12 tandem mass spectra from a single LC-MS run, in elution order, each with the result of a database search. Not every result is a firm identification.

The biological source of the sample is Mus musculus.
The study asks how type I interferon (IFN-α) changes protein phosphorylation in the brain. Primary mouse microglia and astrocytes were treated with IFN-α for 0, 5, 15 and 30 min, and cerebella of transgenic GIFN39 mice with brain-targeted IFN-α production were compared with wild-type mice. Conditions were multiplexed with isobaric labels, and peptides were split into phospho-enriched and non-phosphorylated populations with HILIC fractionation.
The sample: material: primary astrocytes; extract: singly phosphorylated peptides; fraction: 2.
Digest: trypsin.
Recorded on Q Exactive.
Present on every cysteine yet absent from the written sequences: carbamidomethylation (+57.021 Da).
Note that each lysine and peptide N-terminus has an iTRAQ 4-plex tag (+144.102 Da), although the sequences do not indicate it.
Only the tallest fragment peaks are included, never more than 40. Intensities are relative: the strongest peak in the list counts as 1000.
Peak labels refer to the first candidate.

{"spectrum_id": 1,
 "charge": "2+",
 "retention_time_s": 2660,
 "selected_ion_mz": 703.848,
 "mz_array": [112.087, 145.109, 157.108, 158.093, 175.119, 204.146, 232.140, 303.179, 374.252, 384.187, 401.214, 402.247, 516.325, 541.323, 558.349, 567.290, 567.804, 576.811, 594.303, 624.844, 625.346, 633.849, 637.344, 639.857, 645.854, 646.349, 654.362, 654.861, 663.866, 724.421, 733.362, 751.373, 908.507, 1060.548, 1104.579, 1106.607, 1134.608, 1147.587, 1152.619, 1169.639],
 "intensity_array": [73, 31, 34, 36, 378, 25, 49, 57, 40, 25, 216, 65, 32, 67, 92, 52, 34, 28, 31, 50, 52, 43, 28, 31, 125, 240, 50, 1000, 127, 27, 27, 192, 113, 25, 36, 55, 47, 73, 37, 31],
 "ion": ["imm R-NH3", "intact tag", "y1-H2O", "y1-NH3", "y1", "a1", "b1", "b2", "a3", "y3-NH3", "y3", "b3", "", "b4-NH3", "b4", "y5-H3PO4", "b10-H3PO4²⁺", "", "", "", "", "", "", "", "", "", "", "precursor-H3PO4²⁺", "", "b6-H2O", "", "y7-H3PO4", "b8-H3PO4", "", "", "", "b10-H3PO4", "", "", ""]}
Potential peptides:
  SAVRPSPS(ph)PER, probability 80%
  SAVRPS(ph)PSPER, probability 20%

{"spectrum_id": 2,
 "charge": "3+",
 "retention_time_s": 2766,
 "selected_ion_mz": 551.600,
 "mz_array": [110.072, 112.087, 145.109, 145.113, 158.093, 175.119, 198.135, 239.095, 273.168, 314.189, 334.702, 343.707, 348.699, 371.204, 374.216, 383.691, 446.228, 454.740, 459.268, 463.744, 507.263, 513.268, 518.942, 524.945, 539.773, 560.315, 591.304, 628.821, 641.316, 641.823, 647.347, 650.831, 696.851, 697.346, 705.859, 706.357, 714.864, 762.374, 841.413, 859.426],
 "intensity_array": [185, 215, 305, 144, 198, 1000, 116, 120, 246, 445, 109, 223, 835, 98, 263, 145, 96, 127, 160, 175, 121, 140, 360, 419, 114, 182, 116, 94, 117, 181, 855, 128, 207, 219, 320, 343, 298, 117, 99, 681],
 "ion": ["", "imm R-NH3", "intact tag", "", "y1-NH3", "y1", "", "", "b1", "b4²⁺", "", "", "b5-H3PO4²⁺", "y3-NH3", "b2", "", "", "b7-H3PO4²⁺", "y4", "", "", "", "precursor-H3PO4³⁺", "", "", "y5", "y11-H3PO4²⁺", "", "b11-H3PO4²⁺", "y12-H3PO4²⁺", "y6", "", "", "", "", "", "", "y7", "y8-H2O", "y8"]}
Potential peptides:
  QTPRS(ph)PDSTANVR, probability 99%
Elemental formula: C61[13C]3H110N22[15N]O26P
Monoisotopic mass: 1651.7801 Da
Residues whose order the peaks leave open: P3-R4, A10-V12

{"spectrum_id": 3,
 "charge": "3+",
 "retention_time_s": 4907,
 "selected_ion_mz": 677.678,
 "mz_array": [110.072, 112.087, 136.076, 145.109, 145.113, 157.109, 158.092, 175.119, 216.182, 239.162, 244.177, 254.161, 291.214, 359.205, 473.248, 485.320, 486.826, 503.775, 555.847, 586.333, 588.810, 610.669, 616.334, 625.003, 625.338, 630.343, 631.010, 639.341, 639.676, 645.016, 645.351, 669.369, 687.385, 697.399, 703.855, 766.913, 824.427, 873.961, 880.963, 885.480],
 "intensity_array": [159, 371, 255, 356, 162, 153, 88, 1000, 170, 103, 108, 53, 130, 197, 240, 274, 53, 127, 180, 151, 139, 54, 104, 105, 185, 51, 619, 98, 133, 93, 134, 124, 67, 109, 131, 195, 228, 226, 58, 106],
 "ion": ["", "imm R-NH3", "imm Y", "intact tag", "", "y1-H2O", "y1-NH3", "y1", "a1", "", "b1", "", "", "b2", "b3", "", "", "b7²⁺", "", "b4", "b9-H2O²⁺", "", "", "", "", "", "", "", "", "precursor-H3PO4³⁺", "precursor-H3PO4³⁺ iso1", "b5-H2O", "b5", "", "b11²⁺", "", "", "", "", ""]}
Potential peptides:
  VDNLTYRTSPDT(ph)LRR, probability 85%
  VDNLTYRTS(ph)PDTLRR, probability 10%
Elemental formula: C80[13C]3H140N26[15N]O30P
Monoisotopic mass: 2030.0068 Da
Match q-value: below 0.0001
Residues whose order the peaks leave open: Y6-R7, T8-D11, T12-R14

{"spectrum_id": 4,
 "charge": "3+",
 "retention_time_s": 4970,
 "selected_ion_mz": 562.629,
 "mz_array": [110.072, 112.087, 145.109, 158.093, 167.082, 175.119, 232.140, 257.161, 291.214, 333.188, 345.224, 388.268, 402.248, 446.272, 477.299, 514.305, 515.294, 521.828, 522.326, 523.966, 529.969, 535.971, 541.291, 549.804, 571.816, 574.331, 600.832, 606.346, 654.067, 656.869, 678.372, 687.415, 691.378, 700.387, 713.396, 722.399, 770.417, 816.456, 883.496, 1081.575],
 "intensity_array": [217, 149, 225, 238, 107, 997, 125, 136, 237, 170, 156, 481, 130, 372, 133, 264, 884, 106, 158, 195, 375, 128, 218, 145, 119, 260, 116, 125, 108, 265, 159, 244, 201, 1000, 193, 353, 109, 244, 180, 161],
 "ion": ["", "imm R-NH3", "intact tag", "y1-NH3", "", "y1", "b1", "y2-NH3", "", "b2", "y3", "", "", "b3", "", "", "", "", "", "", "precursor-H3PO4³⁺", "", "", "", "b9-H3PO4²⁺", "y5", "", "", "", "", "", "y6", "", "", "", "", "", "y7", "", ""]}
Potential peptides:
  STITS(ph)REIQTAVR, probability 55%
  STIT(ph)SREIQTAVR, probability 45%

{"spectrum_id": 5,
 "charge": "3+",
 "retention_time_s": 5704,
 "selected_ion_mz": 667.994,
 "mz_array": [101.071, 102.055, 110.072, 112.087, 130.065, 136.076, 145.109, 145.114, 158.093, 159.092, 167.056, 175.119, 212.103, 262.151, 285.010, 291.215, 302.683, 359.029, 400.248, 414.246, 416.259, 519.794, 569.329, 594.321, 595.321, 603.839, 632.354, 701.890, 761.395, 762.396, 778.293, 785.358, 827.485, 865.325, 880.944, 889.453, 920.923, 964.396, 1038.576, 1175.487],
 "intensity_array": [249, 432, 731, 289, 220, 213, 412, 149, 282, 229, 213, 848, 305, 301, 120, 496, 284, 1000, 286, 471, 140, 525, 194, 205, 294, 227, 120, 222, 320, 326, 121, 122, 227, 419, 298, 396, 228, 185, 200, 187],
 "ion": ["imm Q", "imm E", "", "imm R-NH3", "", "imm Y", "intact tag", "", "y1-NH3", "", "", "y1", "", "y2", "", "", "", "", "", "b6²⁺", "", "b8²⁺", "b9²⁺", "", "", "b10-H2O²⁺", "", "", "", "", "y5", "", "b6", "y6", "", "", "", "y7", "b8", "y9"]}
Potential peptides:
  QLVRGEPNVSY(ph)ICSR, probability 90%
Elemental formula: C79[13C]3H137N25[15N]O28PS
Monoisotopic mass: 2000.9625 Da
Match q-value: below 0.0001
Residues whose order the peaks leave open: Q1-E6, P7-N8, Y11-C13

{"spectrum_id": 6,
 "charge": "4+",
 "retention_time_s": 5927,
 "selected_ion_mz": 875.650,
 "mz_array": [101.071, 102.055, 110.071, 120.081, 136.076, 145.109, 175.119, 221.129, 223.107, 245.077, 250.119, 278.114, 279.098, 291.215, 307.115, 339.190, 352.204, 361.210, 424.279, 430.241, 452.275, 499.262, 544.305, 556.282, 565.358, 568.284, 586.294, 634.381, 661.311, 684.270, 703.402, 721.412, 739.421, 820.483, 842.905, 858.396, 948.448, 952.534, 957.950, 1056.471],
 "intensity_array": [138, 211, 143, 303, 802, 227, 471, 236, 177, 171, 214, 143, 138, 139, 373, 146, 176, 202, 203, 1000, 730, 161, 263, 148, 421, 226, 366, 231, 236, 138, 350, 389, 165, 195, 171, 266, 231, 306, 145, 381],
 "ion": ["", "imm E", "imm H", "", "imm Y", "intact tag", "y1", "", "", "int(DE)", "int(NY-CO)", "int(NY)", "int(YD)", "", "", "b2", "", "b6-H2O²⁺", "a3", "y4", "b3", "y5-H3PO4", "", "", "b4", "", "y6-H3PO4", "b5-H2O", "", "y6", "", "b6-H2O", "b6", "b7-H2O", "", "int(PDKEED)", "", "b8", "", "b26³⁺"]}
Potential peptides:
  HGILSSVNYDEEPDKEEDEGGNLSS(ph)PSAR, probability 90%
Elemental formula: C137[13C]6H224N39[15N]2O59P
Monoisotopic mass: 3498.5668 Da
Residues whose order the peaks leave open: H1-G2, V7-N8, Y9-L23, S24-S25, S27-A28

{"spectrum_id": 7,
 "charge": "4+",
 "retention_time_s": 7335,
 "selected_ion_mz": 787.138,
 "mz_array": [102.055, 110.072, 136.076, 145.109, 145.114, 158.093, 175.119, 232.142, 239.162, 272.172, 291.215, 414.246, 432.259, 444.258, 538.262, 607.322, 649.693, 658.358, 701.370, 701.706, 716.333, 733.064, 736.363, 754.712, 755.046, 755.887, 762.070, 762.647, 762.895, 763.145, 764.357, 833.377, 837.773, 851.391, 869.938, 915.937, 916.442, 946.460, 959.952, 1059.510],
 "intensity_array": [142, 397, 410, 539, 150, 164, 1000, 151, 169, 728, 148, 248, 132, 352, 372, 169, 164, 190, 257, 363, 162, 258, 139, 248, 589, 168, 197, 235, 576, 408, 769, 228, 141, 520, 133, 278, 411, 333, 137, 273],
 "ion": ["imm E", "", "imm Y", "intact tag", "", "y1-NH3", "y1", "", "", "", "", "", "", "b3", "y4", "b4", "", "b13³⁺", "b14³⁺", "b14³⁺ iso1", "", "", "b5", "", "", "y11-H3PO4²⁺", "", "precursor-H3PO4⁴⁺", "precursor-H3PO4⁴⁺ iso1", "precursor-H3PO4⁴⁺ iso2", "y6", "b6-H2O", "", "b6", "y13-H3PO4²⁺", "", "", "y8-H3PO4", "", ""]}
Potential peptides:
  LGEYEDVSKVEKYEIS(ph)PEAYER, probability 99%
Elemental formula: C129[13C]9H214N30[15N]3O48P
Monoisotopic mass: 3144.5270 Da
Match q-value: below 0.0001
Residues whose order the peaks leave open: L1-E3, V7-Y13, I15-S16, P17-E18, A19-E21

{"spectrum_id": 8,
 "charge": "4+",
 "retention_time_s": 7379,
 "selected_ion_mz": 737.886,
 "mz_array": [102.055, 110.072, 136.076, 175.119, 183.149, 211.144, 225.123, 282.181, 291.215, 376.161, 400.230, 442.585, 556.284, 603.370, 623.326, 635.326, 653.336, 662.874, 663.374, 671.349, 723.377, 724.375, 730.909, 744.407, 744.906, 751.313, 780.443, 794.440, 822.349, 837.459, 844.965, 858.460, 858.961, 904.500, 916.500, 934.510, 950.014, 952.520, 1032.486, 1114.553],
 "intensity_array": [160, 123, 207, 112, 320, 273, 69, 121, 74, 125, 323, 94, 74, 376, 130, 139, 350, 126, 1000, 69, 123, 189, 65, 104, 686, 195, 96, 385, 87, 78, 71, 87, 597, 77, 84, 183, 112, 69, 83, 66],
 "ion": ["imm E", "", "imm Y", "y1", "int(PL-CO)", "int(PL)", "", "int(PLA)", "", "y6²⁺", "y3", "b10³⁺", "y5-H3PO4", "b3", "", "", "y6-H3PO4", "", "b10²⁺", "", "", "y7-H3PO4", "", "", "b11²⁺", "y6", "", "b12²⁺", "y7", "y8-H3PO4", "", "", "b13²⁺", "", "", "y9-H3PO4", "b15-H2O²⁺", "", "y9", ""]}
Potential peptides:
  KADGPRPSLDYVELSPLAPSS(ph)PQR, probability 90%
  KADGPRPSLDYVELSPLAPS(ph)SPQR, probability 10%
Elemental formula: C121[13C]6H207N34[15N]2O42P
Monoisotopic mass: 2947.5048 Da
Residues whose order the peaks leave open: K1-D3, G4-D10, L14-S15, P16-L17, P19-S21, P22-Q23

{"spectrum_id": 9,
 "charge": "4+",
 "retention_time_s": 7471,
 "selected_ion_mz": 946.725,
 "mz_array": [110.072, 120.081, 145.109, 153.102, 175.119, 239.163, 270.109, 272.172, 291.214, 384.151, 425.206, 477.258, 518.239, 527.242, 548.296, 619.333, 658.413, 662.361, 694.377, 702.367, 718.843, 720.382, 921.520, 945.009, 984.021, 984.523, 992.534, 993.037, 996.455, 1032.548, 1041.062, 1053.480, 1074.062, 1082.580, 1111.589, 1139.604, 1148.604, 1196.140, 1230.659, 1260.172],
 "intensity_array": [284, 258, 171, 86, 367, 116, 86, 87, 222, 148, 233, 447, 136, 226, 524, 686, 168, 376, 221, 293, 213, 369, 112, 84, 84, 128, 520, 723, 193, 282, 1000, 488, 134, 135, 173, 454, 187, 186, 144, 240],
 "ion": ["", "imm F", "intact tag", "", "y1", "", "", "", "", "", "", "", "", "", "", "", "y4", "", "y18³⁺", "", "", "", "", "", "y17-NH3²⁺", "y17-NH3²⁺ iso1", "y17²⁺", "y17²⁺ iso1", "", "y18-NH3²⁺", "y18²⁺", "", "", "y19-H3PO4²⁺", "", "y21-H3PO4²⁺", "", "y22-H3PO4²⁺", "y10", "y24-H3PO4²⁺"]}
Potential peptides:
  FGEAATM(ox)EGIGAIGGT(ph)PPAFNRPAPGAEFAPNKR, probability 75%
  FGEAAT(ph)M(ox)EGIGAIGGTPPAFNRPAPGAEFAPNKR, probability 15%

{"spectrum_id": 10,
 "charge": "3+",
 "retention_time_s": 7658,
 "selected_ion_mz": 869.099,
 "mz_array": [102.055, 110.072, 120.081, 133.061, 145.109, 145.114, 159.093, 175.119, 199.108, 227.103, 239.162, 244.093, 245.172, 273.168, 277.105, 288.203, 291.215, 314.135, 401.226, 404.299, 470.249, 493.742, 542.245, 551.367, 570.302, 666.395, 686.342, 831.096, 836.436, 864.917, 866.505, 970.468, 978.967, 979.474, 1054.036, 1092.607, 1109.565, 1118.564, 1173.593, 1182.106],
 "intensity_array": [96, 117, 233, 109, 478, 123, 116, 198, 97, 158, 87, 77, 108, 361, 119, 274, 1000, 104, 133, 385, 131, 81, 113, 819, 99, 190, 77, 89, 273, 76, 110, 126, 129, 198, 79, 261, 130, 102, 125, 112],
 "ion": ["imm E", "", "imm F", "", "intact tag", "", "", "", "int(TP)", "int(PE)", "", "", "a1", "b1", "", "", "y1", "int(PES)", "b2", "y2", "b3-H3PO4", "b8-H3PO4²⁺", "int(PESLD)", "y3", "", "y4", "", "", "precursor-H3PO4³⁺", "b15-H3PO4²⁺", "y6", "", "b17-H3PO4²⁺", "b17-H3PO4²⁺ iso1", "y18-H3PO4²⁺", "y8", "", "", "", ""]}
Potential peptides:
  QQS(ph)TGSDRLSQTPESLDFLK, probability 80%
  QQST(ph)GSDRLSQTPESLDFLK, probability 10%
  QQSTGS(ph)DRLSQTPESLDFLK, probability 10%

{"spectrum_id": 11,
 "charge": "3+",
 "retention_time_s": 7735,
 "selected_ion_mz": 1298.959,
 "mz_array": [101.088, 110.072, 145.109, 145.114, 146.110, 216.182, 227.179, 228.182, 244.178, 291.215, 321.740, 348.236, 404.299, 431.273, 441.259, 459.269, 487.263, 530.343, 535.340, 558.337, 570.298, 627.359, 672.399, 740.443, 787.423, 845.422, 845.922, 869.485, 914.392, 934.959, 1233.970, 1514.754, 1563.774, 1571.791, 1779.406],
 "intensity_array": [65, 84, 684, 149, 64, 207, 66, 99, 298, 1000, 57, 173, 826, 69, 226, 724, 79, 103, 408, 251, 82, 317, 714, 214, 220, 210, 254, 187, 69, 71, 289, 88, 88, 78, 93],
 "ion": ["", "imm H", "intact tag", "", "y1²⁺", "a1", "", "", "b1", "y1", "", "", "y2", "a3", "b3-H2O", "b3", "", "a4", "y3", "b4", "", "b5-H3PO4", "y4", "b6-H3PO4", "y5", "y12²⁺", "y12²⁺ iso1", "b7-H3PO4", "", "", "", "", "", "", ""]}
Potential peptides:
  VSQVS(ph)LESLEKENVQS(ph)PRYLEEDDHMIK, probability 75%
  VSQVS(ph)LES(ph)LEKENVQSPRYLEEDDHMIK, probability 10%

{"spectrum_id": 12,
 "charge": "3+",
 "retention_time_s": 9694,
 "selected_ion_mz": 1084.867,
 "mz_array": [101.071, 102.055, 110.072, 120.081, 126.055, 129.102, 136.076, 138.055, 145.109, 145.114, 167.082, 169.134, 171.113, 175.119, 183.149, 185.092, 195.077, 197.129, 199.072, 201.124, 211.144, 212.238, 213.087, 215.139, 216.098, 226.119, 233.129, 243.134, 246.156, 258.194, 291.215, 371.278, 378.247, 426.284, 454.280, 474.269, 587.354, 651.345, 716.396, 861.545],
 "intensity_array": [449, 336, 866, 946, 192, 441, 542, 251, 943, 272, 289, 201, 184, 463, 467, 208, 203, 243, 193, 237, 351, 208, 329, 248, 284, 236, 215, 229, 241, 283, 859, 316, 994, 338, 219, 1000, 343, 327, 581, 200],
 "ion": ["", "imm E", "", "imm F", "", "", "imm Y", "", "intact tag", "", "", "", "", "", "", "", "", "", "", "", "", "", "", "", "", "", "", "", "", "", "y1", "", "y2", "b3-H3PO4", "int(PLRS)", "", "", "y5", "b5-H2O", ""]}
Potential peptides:
  VLS(ph)PLRSPPLLGSES(ph)PYEDFLSADSK, probability 25%
  VLS(ph)PLRS(ph)PPLLGSESPYEDFLSADSK, probability 15%
  VLS(ph)PLRSPPLLGSESPY(ph)EDFLSADSK, probability 10%